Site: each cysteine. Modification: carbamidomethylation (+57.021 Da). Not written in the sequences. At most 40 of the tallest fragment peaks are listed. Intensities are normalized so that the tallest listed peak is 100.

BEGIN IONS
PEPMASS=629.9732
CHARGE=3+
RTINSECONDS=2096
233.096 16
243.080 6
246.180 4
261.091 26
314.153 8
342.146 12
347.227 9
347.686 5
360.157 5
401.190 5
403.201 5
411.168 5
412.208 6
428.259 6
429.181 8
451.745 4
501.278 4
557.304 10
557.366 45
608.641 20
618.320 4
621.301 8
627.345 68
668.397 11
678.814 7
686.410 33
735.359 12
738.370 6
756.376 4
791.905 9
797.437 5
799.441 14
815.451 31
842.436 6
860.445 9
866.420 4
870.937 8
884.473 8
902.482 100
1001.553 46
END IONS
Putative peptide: M(+15.99)GTLIDRFDEHEGPVR, 0.90
Modified residues: oxidation on M1
Explained intensity: 18%
Neutral mass: 1886.898 Da
Annotated peaks: 347.686 -> y6(2+) | 401.190 -> b4-18 | 403.201 -> y7-18(2+) | 412.208 -> y7(2+) | 428.259 -> y4 | 557.304 -> y5 | 608.641 -> precursor-64(3+) | 621.301 -> y10(2+) | 678.814 -> y11(2+) | 735.359 -> y12(2+) | 791.905 -> y13(2+) | 842.436 -> y14(2+) | 870.937 -> y15(2+)

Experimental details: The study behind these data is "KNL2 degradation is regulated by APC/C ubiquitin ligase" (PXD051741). The material is from Arabidopsis thaliana. Sample conditions: extract: IgG bead affinity purification, in-gel tryptic digest. Proteolysis: trypsin. Data acquired on maXis.